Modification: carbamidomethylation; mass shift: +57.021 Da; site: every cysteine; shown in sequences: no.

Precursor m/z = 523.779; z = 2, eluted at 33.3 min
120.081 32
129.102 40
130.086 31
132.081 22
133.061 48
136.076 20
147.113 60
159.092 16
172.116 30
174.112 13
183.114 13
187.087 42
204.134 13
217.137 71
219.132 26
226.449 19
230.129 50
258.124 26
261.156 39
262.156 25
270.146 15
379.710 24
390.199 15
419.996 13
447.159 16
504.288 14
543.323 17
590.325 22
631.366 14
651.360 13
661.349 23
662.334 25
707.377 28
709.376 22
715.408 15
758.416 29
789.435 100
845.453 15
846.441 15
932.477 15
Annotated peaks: 147.113: y1 | 631.366: y5 | 789.435: y7 | 258.124: b2 | 129.102: y1-H2O | 130.086: y1-NH3 | 230.129: a2 | 159.092: imm. W
Best candidate: AWGTIEELK 90%
Share of listed intensity explained: 31%; Backbone bonds with an ion: 3 of 8; Precursor neutral mass: 1045.543 Da; Stretches of unproven order: A1-W2, G3-T4, I5-L8

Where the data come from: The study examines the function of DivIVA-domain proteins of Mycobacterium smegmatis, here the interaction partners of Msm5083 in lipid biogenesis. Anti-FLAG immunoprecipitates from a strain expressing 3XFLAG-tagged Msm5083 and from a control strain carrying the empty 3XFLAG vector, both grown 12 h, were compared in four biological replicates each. The sample: organism: Mycobacterium smegmatis; material: cell lysate immunoprecipitate; treatment: anti-FLAG pull-down; time: 12 h growth. enzyme=trypsin. For these measurements the instrument was orbitrap and fragmentation was done by HCD.